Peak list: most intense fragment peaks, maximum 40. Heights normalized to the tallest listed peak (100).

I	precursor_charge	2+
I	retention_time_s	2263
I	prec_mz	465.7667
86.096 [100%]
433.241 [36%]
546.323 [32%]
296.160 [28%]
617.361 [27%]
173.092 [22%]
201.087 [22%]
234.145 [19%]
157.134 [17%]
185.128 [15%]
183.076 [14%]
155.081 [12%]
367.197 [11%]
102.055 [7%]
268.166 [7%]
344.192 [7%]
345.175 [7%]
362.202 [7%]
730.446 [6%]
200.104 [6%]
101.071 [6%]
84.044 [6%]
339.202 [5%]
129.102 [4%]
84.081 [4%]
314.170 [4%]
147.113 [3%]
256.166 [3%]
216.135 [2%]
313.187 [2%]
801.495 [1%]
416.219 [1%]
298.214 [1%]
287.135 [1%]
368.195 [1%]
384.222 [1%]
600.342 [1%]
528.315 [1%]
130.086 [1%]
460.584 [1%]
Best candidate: EALALAQSK (99%)
Theoretical neutral mass: 929.5182 Da; Error: +0.7 ppm; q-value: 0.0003; Species: Helicobacter pylori; Precursor neutral mass: 929.519 Da; Order not fixed by the main ion series: E1-A2
Peak labels:
ion	m/z
y1	147.113
y2	234.145
y3	362.202
y4	433.241
y5	546.323
y6	617.361
y7	730.446
b2	201.087
b3	314.170
y1-H2O	129.102
y1-NH3	130.086
y2-H2O	216.135
y3-H2O	344.192
y3-NH3	345.175
y5-H2O	528.315
b2-H2O	183.076
b3-H2O	296.160
b4-H2O	367.197
a1	102.055
a2	173.092
int(AL-CO)	157.134
int(AL)	185.128
int(AQ)	200.104
int(ALA)	256.166
int(AQS)	287.135
int(LAL)	298.214
int(LAQ)	313.187
int(ALAQ)	384.222
imm. E-H2O	84.044
imm. K-NH3	84.081
imm. L/I	86.096
imm. Q	101.071

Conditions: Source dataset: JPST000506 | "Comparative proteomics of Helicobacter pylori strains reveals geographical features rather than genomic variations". The sample: organism: Helicobacter pylori. The protease used was trypsin.